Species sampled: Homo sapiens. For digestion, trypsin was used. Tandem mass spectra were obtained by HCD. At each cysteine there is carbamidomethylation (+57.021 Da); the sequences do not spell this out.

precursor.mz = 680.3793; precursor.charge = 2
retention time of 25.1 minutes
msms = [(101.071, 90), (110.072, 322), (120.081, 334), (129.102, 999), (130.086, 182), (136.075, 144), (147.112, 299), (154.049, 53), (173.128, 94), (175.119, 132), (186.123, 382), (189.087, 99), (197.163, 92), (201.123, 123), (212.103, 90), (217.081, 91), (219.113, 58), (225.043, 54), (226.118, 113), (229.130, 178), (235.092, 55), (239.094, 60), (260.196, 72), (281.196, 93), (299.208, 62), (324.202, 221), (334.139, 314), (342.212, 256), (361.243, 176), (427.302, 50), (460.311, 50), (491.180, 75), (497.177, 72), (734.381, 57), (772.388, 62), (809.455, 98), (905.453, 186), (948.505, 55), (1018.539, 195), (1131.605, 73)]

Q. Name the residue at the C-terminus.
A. Lysine, K.

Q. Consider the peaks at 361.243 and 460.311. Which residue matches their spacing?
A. The residue mass of valine (V) is 99.068, which matches the gap of 99.068.

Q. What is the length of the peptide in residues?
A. 12 residues long.

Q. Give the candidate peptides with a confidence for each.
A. [Carbamyl]-GKLLSNDEVTIK
Probability: 99%

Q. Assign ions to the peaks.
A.
- y(1)-H2O, 129.10
- y(1)-NH3, 130.09
- y(1), 147.11
- b(2)-NH3, 212.10
- b(2), 229.13
- y(2), 260.20
- b(3)-H2O, 324.20
- b(3), 342.21
- y(3), 361.24
- y(4), 460.31
- y(8), 905.45
- y(9), 1018.54

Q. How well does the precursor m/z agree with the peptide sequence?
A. The mass error is +2.6 ppm, as the calculated m/z is 680.3775.